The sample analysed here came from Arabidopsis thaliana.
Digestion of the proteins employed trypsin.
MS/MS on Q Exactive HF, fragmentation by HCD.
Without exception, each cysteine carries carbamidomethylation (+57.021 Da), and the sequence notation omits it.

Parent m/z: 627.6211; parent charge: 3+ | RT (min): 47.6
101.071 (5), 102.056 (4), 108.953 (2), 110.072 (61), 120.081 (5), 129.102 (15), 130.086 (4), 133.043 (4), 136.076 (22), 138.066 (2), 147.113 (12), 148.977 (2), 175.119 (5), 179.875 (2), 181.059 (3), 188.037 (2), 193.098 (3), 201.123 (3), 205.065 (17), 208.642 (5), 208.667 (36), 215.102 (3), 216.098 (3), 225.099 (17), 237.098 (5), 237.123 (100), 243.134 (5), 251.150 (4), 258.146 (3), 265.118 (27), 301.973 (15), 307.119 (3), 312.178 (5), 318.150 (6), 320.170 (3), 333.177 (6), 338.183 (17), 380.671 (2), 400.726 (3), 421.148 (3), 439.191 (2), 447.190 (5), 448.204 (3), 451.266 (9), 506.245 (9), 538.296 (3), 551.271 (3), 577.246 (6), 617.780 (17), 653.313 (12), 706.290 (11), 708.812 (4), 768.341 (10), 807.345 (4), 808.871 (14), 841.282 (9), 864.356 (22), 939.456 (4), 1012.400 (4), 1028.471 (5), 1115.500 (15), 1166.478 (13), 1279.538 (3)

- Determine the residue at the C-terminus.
  It is lysine (K).

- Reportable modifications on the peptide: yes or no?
  No, none to report.

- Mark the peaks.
  237.123,a2
110.072,Imm-H
265.118,b2
864.356,y8
136.076,Imm-Y
225.099,internal-SH
338.183,internal-LSH
129.102,y1-H2O
808.871,y15++
1166.478,y11
147.113,y1
706.290,y6
451.266,internal-LSHL
577.246,y5
333.177,y3
101.071,Imm-Q
130.086,y1-NH3
102.056,Imm-E
708.812,y13++
251.150,internal-HL
258.146,y2-H2O
320.170,internal-LSH-H2O
448.204,y4
216.098,internal-SQ
201.123,internal-LS

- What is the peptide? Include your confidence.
  TYLSHLSSQGTEEDGEK (prob. 99%)